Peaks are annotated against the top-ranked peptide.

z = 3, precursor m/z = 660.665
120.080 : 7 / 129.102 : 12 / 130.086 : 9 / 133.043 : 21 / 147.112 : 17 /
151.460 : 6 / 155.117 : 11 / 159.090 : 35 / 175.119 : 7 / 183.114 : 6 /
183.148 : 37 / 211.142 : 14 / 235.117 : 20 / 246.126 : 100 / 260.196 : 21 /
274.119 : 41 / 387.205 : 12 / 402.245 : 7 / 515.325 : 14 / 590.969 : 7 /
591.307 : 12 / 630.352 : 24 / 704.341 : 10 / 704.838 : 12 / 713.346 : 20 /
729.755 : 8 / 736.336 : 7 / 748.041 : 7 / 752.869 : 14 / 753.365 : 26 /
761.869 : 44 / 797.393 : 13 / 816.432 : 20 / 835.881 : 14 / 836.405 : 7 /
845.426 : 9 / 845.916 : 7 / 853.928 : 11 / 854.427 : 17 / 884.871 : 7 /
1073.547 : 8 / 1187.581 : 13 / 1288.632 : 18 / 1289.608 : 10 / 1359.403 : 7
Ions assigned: 175.119 -> y1 | 402.245 -> y3 | 515.325 -> y4 | 630.352 -> y5 | 816.432 -> y6 | 1073.547 -> y8 | 1187.581 -> y9 | 1288.632 -> y10 | 713.346 -> y11++ | 761.869 -> y12++ | 797.393 -> y13++ | 853.928 -> y14++ | 274.119 -> b2 | 387.205 -> b3 | 704.341 -> y11-H2O++ | 704.838 -> y11-NH3++ | 752.869 -> y12-H2O++ | 753.365 -> y12-NH3++ | 845.426 -> y14-NH3++ | 133.043 -> a1 | 246.126 -> a2 | 235.117 -> internal-PH | 159.090 -> imm W | 854.427 -> y14++ isotope
Likeliest peptide: C(+57.02)LLAPHTNEQWDLLNR
Confidence in the match: 0.99
Share of listed intensity explained: 69% | Protein match: PCI domain-containing protein (rpn-5, Q19324) | Residues the ladder does not order: C1-L2, E9-Q10, L14-N15

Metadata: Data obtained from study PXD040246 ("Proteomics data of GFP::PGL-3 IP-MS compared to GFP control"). Sample from Caenorhabditis elegans. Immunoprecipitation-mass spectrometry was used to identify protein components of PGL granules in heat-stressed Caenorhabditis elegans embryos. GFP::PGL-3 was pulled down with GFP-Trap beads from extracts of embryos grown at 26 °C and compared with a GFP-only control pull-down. The peptides come from proteins digested with trypsin. Acquired on Orbitrap Exploris 480 with HCD.